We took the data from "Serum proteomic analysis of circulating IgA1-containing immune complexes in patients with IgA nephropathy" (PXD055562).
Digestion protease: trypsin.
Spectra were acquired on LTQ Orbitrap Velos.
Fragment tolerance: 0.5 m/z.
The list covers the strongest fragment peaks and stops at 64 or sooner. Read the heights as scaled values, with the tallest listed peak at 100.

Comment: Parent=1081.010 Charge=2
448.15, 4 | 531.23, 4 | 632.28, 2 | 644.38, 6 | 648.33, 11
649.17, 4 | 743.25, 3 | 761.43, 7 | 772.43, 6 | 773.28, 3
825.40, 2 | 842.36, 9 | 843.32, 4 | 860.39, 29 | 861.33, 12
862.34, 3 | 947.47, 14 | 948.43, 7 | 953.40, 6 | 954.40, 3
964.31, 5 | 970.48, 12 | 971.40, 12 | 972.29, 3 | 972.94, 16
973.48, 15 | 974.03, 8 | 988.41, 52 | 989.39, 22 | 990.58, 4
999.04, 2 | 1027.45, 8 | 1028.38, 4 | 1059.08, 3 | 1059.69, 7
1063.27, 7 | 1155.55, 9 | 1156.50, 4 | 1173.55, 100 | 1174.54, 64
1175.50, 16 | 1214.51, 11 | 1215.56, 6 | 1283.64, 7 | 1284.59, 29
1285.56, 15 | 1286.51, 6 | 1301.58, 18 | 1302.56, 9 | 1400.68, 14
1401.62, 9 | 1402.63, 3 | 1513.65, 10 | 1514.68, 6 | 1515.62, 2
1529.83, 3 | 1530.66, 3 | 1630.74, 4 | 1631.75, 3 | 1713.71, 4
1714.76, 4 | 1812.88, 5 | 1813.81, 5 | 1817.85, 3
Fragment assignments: y4 at 448.15; y6 at 648.33; y9 at 947.47; y11 at 1173.55; y13 at 1400.68; y14 at 1529.83; y15 at 1630.74; y18²⁺ at 972.94; b5 at 531.23; b6 at 632.28; b7 at 761.43; b9 at 988.41; b11 at 1214.51; b14 at 1513.65; b16 at 1713.71; b17 at 1812.88; y11-H2O at 1155.55; b7-H2O at 743.25; b8-H2O at 842.36; b9-H2O at 970.48; y8 or b8 at 860.39; b12-NH3 or y12-NH3 at 1284.59; y12 or b12 at 1301.58; y6 M+1 at 649.17; y9 M+1 at 948.43; b9 M+1 at 989.39; y11 M+1 at 1174.54; b11 M+1 at 1215.56; y13 M+1 at 1401.62; b14 M+1 at 1514.68; y14 M+1 at 1530.66; y15 M+1 at 1631.75; b16 M+1 at 1714.76; b17 M+1 at 1813.81
Peptide: TDKGETEVQPESPDTVVSDK
Confidence in the match: 99%
Formula: C89H145N23O39 | Theoretical neutral mass: 2160.0070 Da | Specificity: one end was not made by the enzyme | Residues whose order the peaks leave open: T1-D2, K3-E5, V8-Q9, P10-E11, S12-D14, T15-V16, S18-K20